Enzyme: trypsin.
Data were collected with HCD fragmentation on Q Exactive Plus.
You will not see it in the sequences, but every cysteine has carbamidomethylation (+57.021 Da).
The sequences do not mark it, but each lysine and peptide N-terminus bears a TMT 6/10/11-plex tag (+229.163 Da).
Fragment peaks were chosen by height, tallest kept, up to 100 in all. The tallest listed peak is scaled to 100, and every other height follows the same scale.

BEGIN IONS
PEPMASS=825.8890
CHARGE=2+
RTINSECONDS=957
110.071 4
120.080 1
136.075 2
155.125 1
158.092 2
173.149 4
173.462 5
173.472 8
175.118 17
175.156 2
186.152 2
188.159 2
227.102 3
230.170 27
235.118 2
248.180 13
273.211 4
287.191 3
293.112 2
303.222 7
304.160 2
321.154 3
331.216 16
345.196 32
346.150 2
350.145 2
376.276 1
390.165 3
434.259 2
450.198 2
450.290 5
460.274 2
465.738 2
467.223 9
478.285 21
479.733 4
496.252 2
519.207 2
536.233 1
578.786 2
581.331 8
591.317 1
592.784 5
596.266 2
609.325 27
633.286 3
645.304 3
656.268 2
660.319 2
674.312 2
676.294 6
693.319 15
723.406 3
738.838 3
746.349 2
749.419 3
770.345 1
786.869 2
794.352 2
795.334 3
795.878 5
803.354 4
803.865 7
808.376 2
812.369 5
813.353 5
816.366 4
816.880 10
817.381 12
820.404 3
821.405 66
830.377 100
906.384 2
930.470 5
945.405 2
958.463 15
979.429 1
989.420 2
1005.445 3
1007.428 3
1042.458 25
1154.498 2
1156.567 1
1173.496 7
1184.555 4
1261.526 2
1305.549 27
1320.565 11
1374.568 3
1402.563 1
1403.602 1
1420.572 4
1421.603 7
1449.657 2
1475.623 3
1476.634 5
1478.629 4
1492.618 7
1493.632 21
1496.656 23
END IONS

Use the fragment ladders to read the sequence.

The precursor at m/z 825.8890 with charge 2+ has a neutral mass of 1649.763 Da.

Start at 19.018 (water plus a proton) and follow the y series from the C-terminus:
y1 175.118: +156.100 = R
y2 304.160: +129.042 = E
y3 467.223: +163.063 = Y
y4 596.266: +129.043 = E
y5 693.319: +97.053 = P
y6 830.377: +137.058 = H
y7 945.405: +115.028 = D
y8 1042.458: +97.053 = P
y9 1173.496: +131.038 = M
y10 1320.565: +147.069 = F
Beyond the last y ion, up to the whole peptide (MH+): 330.21 = T with the terminal +229.16

b ladder as read from the N-terminus, with a proton (1.007) as the base:
b1 331.216: +330.209 = T with the terminal +229.16
b2 478.285: +147.069 = F
b3 609.325: +131.040 = M
b5 821.405: +212.080 = maybe D + P; order not shown
b6 958.463: +137.058 = H
b8 1184.555: +226.092 = maybe E + P; order not shown
Difference between MH+ less water and the last b ion: 448.21 = an unresolved gap

The peptide matched here is TFMPDHPEYER; its mass is calculated as 1649.771 Da.

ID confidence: high
Peak annotations:
imm. H 110.07
imm. F 120.08
imm. Y 136.08
y1-NH3 158.09
y1 175.12
internal PE 227.10
tag ion 230.17
internal HP 235.12
internal EY 293.11
a1 303.22
y2 304.16
b1 331.22
internal PDH 350.15
internal PEY 390.17
y3-NH3 450.20
a2 450.29
b2-H2O 460.27
y3 467.22
b2 478.29
b6++ 479.73
internal PEYE 519.21
a3 581.33
b3-H2O 591.32
b8++ 592.78
y4 596.27
b3 609.33
b9++ 674.31
y5-NH3 676.29
y5 693.32
b10++ 738.84
y6-H2O 812.37
y6-NH3 813.35
parent-H2O++ 816.88
parent-NH3++ 817.38
b5 821.41
y6 830.38
a6 930.47
y7 945.41
b6 958.46
y8 1042.46
a8 1156.57
y9 1173.50
b8 1184.56
y10 1320.57